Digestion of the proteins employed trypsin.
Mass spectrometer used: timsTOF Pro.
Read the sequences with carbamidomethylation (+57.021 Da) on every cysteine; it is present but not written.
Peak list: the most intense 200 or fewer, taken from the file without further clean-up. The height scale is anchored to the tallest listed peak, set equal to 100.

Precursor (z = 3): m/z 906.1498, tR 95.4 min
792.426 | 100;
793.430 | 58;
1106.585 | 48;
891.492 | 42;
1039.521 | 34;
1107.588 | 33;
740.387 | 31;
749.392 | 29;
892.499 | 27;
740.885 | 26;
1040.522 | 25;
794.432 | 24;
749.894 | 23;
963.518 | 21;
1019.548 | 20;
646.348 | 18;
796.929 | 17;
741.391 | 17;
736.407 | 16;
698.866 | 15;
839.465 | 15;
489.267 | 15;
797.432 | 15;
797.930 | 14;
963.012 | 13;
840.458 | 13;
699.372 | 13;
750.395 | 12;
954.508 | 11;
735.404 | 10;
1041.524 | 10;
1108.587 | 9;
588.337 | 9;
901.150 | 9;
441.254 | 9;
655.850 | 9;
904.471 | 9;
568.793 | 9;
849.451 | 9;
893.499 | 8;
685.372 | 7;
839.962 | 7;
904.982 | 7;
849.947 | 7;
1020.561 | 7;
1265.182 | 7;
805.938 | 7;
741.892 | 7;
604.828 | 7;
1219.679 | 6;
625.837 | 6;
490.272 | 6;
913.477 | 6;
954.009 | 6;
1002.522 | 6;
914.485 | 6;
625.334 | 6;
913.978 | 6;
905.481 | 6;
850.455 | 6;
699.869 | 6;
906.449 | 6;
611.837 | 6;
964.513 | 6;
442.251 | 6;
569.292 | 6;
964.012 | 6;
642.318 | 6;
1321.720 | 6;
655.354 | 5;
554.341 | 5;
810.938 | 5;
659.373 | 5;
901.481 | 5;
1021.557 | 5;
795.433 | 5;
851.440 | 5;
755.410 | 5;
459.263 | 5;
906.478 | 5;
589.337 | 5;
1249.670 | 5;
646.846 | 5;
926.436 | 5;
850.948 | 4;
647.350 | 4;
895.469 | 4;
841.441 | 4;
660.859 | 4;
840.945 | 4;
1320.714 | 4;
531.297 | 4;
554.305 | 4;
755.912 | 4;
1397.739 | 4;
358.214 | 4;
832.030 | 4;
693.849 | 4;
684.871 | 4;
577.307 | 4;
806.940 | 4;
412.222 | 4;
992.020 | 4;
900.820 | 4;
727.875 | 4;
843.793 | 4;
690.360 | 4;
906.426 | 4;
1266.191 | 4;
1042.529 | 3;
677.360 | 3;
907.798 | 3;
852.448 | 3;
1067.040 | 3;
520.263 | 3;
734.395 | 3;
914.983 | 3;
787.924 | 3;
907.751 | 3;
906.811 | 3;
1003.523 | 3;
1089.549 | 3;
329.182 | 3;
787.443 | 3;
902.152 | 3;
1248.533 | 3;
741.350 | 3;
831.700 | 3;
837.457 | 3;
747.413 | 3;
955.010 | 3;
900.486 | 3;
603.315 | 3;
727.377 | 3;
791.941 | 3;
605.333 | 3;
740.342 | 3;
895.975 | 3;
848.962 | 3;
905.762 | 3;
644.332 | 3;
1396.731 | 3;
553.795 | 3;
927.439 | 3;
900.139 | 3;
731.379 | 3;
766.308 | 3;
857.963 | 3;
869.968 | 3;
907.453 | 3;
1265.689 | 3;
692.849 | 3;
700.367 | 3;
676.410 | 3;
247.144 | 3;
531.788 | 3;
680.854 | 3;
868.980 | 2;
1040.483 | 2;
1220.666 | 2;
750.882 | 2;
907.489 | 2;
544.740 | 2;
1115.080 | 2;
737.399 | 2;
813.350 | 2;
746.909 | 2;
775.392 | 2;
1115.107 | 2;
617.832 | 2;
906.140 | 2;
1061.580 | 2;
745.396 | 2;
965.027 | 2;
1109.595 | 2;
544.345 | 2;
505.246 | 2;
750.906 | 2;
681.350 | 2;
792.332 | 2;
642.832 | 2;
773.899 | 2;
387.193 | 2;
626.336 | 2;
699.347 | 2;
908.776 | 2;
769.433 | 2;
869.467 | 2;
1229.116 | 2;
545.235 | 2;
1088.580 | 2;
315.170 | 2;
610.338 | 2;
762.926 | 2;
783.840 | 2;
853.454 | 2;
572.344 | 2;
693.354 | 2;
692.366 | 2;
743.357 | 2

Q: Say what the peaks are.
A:
y4	489.267
y5 +V	588.337
y6 +F	735.404
y7 +G	792.426
y8 +V	891.492
y9 +Q	1019.548
y10 +S	1106.585
y10++	553.795
y11 +I	1219.679
y11++	610.338
y12 +T	1320.714
y12++	660.859
y13++ +F	734.395
y15++ +PL	839.465
b7	813.350
b8 +L	926.436
b9 +I	1039.521
b9++	520.263
b10++ +P	568.793
b11 +L	1249.670
b11++	625.334
b12 +F	1396.731
b12++	698.866
b13++ +T	749.392
b14++ +I	805.938
b15++ +S	849.451
b16++ +Q	913.477
b17++ +V	963.012
b22++	1229.116
y7-NH3	775.392
y9-NH3	1002.522
y10-H2O	1088.580
y10-NH3	1089.549
b12-NH3++	690.360
b13-H2O++	740.387
b14-H2O++	796.929
b15-NH3++	840.945
b16-H2O++	904.471
b17-H2O++	954.009
b17-NH3++	954.508
prec-H2O+++	900.139
prec-NH3+++	900.486
int FV	247.144
int ISQ	329.182
int PLF	358.214
int PLFT	459.263
int PLFTI	572.344
int PLFTIS	659.373
y4 isotope	490.272
b10++ isotope	569.292
y5 isotope	589.337
b11++ isotope	625.837
b11++ 2nd isotope	626.336
b12++ isotope	699.372
b12++ 2nd isotope	699.869
b12++ 3rd isotope	700.367
b13-H2O++ isotope	740.885
b13-H2O++ 2nd isotope	741.391
b13-H2O++ 3rd isotope	741.892
b13++ isotope	749.894
b13++ 2nd isotope	750.395
y7 isotope	793.430
y7 2nd isotope	794.432
y7 3rd isotope	795.433
b14-H2O++ isotope	797.432
b14-H2O++ 2nd isotope	797.930
y15++ isotope	839.962
y15++ 2nd isotope	840.458
b15-NH3++ isotope	841.441
b15++ isotope	849.947
b15++ 2nd isotope	850.455
y8 isotope	892.499
y8 2nd isotope	893.499
prec-NH3+++ isotope	900.820
prec-NH3+++ 2nd isotope	901.150
prec-NH3+++ 3rd isotope	901.481
b16++ isotope	913.978
b16++ 2nd isotope	914.485
b16++ 3rd isotope	914.983
b8 isotope	927.439
b17-NH3++ isotope	955.010
b17++ isotope	963.518
b17++ 2nd isotope	964.012
b17++ 3rd isotope	964.513
y9-NH3 isotope	1003.523
b9 isotope	1040.522
b9 2nd isotope	1041.524
b9 3rd isotope	1042.529
y10 isotope	1107.588
y10 2nd isotope	1108.587
y10 3rd isotope	1109.595
y12 isotope	1321.720
b12 isotope	1397.739

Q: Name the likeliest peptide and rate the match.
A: STPEFNHLIPLFTISQVGFVNDLK [very strong]

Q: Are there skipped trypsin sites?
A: None.